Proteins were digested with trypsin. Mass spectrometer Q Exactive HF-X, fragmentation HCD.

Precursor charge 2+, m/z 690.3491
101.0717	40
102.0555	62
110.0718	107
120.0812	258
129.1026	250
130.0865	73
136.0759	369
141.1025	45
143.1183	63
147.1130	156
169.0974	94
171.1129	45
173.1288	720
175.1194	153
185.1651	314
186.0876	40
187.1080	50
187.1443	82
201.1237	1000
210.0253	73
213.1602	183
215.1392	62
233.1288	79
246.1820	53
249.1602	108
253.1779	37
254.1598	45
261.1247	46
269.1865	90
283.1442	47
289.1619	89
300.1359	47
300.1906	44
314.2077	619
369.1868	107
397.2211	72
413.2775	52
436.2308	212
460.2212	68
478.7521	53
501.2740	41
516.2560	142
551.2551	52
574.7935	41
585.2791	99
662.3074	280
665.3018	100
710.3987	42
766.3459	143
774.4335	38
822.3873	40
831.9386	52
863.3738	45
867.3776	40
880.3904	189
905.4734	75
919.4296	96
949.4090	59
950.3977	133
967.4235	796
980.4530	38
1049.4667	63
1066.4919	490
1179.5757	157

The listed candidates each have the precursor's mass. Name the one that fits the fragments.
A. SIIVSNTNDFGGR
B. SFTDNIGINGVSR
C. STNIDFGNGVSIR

The answer is SIIVSNTNDFGGR, option A.

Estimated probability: 99%
Peak annotations: {"120.0812": "imm F", "169.0974": "internal-VS-H2O", "173.1288": "a2", "175.1194": "y1", "185.1651": "internal-IV-CO", "187.1080": "internal-VS", "201.1237": "b2", "213.1602": "internal-IV", "289.1619": "y3", "300.1906": "internal-IVS", "314.2077": "b3", "413.2775": "b4", "436.2308": "y4", "551.2551": "y5", "665.3018": "y6", "766.3459": "y7", "880.3904": "y8", "949.4090": "y9-H2O", "950.3977": "y9-NH3", "967.4235": "y9", "1049.4667": "y10-NH3", "1066.4919": "y10", "1179.5757": "y11"}